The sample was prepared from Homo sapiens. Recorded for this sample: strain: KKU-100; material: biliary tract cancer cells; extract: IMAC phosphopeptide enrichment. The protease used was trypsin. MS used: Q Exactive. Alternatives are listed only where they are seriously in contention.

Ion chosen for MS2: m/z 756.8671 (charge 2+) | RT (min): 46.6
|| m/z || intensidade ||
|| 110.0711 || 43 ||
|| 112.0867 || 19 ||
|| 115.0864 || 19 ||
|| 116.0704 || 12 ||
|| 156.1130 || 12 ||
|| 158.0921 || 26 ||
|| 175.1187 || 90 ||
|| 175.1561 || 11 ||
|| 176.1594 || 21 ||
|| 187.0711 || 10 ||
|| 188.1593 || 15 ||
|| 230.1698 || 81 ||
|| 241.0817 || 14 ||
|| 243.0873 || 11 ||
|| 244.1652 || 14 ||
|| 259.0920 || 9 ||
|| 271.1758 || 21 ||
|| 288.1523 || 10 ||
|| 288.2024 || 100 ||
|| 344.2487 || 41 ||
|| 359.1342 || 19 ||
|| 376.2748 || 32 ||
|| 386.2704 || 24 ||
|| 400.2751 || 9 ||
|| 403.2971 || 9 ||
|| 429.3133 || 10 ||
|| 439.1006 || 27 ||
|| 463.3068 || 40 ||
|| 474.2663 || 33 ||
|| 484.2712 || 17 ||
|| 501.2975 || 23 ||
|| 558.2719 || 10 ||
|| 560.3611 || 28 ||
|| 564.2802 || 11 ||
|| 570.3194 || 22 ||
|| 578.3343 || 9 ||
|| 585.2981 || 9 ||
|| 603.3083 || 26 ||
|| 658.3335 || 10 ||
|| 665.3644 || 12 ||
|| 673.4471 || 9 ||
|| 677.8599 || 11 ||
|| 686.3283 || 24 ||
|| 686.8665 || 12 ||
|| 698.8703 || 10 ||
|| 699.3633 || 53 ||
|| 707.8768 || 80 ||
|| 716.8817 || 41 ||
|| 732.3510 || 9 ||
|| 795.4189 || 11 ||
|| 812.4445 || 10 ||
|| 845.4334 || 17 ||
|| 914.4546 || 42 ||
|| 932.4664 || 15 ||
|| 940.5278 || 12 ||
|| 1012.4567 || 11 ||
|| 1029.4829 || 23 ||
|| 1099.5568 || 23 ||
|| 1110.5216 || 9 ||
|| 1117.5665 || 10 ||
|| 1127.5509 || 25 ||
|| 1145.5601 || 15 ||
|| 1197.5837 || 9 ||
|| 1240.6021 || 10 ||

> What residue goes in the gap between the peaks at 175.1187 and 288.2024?
The spacing comes out at 113.0837. That corresponds to leucine or isoleucine (L/I), residue mass 113.0841.

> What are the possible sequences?
(+229.16)-RDS(+79.97)LEEGELR (very high, 99%)

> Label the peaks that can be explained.
y2 288.20
y1 175.12
intact tag 230.17
parent-98(2+) 707.88
y8-98 914.45
y4 474.27
y5 603.31
y1-17 158.09
b8-98 1127.55
b1 386.27
y9-98 1029.48
b2 501.30
b3-98 570.32
y2-17 271.18
imm R-17 112.09
b2-17 484.27
y7 845.43
int EE-18 241.08
b8-98(2+) 564.28
b5-98 812.44
int EG 187.07
y5-18 585.30
y6 732.35
int EE 259.09